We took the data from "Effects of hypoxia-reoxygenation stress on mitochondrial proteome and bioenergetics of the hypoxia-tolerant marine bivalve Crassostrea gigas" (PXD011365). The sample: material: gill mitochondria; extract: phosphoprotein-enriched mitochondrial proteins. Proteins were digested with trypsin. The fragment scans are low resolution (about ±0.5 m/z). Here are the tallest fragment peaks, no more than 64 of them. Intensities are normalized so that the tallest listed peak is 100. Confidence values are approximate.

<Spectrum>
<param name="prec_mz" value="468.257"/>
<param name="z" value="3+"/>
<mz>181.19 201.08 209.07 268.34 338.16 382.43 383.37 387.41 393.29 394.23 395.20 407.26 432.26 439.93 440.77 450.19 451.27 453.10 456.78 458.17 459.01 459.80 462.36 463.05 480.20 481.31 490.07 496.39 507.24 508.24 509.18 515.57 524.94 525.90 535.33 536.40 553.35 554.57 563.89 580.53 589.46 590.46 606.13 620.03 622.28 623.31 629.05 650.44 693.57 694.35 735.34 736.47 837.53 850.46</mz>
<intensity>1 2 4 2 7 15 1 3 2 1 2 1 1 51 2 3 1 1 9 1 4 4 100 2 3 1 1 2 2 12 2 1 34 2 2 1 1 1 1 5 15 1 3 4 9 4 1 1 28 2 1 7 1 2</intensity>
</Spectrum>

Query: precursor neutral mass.
Neutral mass = 3 × (m/z − 1.00728) = 1401.749 Da.

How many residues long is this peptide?
Peptide length = 12 residues.

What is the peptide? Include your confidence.
QPEGLDLDKFIK [secure, 99%]

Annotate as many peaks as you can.
268.34 = y4(2+); 382.43 = y6(2+); 439.93 = y7(2+); 496.39 = y8(2+); 524.94 = y9(2+); 589.46 = y10(2+); 209.07 = b2-NH3; 338.16 = b3-NH3; 395.20 = b4-NH3; 507.24 = b5-H2O; 508.24 = b5-NH3; 622.28 = b6-H2O; 462.36 = precursor-H2O(3+); 509.18 = b5-NH3 iso1

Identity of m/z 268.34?
The signal at m/z 268.34 corresponds to y4(2+), namely the last 4 residues (KFIK), charge 2+.

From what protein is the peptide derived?
Calcium-binding atopy-related autoantigen 1 (CGI_10026057, K1PZM6), residues 269 to 280; number of other genes with the same peptide: 4.

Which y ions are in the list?
y4, y6, y7, y8, y9 and y10.